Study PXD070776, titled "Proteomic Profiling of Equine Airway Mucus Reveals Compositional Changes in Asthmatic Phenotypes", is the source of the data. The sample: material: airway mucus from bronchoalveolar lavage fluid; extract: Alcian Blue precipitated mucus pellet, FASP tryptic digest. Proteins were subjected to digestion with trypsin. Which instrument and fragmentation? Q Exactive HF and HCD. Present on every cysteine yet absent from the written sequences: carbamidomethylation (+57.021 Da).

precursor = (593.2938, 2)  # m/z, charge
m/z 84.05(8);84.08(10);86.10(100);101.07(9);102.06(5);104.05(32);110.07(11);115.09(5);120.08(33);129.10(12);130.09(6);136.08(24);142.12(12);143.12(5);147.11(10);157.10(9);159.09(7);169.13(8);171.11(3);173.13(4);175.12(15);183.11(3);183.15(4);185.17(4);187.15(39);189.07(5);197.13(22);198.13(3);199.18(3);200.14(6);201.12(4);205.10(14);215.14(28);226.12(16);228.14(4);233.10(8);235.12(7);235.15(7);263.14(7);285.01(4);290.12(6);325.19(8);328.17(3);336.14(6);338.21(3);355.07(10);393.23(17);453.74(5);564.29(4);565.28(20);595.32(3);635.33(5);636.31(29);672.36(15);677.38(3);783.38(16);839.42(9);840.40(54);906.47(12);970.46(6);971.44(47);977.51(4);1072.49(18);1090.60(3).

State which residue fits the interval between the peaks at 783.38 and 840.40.
Observed 57.02, residue mass 57.02, matched to glycine (G).

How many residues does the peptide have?
Residues: 11.

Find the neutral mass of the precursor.
First m/z − 1.00728, then × 2: 1184.573 Da.

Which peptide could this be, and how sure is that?
ITMGFAGN[Deamidated]FAR
Assignment confidence: 0.98

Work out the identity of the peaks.
imm L/I at 86.10, y8 at 840.40, y9 at 971.44, a2 at 187.15, imm F at 120.08, imm M at 104.05, y6 at 636.31, b2 at 215.14, b2-H2O at 197.13, y5 at 565.28, y10 at 1072.49, y3 at 393.23, y7 at 783.38, y1 at 175.12, int(TM-CO) at 205.10, int(TM) at 233.10, int(MGF) at 336.14, int(TMG) at 290.12, int(MG) at 189.07, b3-H2O at 328.17

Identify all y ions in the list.
y1, y3, y5, y6, y7, y8, y9 and y10.